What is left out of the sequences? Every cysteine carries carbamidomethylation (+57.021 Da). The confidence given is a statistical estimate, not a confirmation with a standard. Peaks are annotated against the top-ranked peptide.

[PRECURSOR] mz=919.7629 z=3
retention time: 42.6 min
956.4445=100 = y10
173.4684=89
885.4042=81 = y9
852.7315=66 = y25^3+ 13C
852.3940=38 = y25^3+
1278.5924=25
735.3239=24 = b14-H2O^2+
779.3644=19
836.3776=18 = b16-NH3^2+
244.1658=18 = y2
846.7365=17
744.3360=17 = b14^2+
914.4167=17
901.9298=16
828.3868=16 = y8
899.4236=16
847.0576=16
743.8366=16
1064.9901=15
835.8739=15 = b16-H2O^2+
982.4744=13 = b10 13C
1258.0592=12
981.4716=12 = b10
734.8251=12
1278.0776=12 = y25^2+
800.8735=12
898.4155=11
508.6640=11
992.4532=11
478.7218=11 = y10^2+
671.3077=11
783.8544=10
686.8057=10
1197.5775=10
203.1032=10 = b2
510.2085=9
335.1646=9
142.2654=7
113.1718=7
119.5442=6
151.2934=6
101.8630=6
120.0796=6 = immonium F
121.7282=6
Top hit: TTPATSAHVDPDFFSNLAGSGSHSEPK
Probability: 0.90
Molecular formula: C119H177N33O43
Calculated mass: 2756.2678 Da
Error: -0.3 ppm
Bond coverage: 7 of 26
From protein: Reticulon-like protein (rtn1, B6JZ25)
Position in protein: 52-78
Species: Schizosaccharomyces japonicus
Order not shown by the fragments: P3-D10, P11-F14, S15-L17, S20-E25, P26-K27

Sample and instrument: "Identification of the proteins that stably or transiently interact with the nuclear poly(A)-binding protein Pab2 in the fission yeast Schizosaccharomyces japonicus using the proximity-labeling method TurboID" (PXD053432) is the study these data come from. Sample species: Schizosaccharomyces japonicus. Recorded for this sample: material: vegetative cells; genotype: parental strain (untagged); treatment: no bait (parental control); extract: streptavidin enrichment of biotinylated proteins. The protease here was trypsin. Acquisition: HCD on Orbitrap Fusion.